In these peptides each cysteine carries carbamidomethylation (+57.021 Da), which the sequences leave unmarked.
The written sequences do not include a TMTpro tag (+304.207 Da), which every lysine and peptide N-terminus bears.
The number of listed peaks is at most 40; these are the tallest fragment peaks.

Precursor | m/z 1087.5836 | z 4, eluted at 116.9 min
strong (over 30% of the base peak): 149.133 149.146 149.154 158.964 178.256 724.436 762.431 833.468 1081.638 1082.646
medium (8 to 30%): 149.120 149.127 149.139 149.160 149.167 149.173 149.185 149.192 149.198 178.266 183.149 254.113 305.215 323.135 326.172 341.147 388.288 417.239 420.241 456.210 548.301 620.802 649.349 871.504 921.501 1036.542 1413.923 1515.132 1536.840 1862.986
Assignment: DQTIAPSSSLFNPEDFKPLDPTQEPIFPPELLR (very likely)
Explained intensity: 49%; Backbone bonds with an ion: 9 of 32; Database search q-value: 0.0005; Protein match: Xanthine dehydrogenase/oxidase (Xdh, Q00519); Location: 188-220; Species: Mus musculus; Neutral mass: 4346.305 Da
Annotated peaks:
  305.215 whole tag
  323.135 internal NPE-H2O
  326.172 internal PLD
  341.147 internal NPE
  420.241 b1
  456.210 internal PTQE
  548.301 b2
  649.349 b3
  724.436 y6
  762.431 b4
  833.468 b5
  871.504 y7
  921.501 internal PEDFK
  1081.638 y9
  1082.646 y9 isotope
  1536.840 y13

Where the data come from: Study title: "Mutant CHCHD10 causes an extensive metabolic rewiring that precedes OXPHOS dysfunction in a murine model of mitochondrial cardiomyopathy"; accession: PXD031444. Derived from Mus musculus. Sample details: material: heart. Enzymatic digestion was performed using trypsin. Spectra were acquired by HCD fragmentation; the instrument was Orbitrap Fusion Lumos.